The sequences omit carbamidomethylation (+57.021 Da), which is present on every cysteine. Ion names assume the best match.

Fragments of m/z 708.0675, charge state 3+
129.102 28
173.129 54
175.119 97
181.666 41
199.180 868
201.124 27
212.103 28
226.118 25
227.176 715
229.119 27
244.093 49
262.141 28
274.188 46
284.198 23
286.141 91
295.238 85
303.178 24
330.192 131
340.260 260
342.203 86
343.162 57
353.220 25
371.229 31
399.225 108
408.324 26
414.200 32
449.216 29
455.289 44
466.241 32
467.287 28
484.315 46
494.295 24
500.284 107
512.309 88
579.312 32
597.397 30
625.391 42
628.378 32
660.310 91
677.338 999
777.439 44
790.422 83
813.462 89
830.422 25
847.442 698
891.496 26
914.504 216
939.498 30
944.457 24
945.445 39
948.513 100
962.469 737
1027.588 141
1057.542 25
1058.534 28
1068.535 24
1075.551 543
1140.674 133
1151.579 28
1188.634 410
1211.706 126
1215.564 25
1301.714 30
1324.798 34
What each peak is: y_1+ = 175.119 | a_2+ = 199.180 | b_2+ = 227.176 | internal N[Deamidated]GA = 244.093 | y_2+ = 274.188 | internal IN[Deamidated]G = 286.141 | b_3+ = 342.203 | internal NDL = 343.162 | a_4+ = 371.229 | b_4+ = 399.225 | internal NDLA = 414.200 | y_4+ = 500.284 | y_5+ = 628.378 | y_14++ = 777.439 | y_7+ = 813.462 | y_8+ = 914.504 | y_18++ = 948.513 | y_9+ = 1027.588 | y_10+ = 1140.674 | y_11+ = 1211.706 | y_12+ = 1324.798
Peptide call: LIN[Deamidated]GAVNDLALITGQKPEVR
Probability correct: 0.98
PTMs: deamidation on N3; Monoisotopic mass: 2121.1794 Da; Intensity explained: 39%; Bond coverage: 14 of 19; Protein match: Large ribosomal subunit protein uL5 (rplE, P9WH83); Residues: 56-75; Organism: Mycobacterium tuberculosis; Residues the ladder does not order: A5-V6, N7-D8, G14-Q15, P17-E18

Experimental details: Sample source (organism): Mycobacterium tuberculosis H37Rv. Enzyme used for proteolysis: trypsin. Recorded on Orbitrap Eclipse.